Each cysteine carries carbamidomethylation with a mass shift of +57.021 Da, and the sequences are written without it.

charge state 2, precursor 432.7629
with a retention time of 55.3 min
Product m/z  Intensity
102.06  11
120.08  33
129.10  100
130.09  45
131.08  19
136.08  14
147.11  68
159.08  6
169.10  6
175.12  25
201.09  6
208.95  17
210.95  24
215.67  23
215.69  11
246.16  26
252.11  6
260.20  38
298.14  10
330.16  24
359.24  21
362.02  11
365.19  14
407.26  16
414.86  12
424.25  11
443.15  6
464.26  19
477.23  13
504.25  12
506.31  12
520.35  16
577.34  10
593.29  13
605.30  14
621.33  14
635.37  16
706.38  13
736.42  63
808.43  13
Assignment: KTDIFLK
Assignment confidence: 99%
Other possibilities: none found
PTMs: none; Chemical formula: C41H69N9O11; Calculated mass: 863.5117 Da; Error: -0.5 ppm; Protein: Uncharacterized protein (NAMH_1255, B9L5L0); Residues: 68-74; Order not shown by the fragments: none
Identified fragments: 120.08 immonium F; 129.10 y1-H2O+; 130.09 y1-NH3+; 147.11 y1+; 260.20 y2+; 330.16 int(TDI); 407.26 y3+; 424.25 parent-NH3++; 477.23 int(TDIF); 520.35 y4+; 635.37 y5+; 736.42 y6+

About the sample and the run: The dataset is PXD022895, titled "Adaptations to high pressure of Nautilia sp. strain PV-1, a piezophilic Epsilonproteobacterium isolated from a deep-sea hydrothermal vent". Source organism: Nautilia sp. PV-1. Experimental condition: strain: PV-1; material: cells; genome: NZ_CP026530. The peptides result from digestion with trypsin. Analysis was carried out on Q Exactive HF.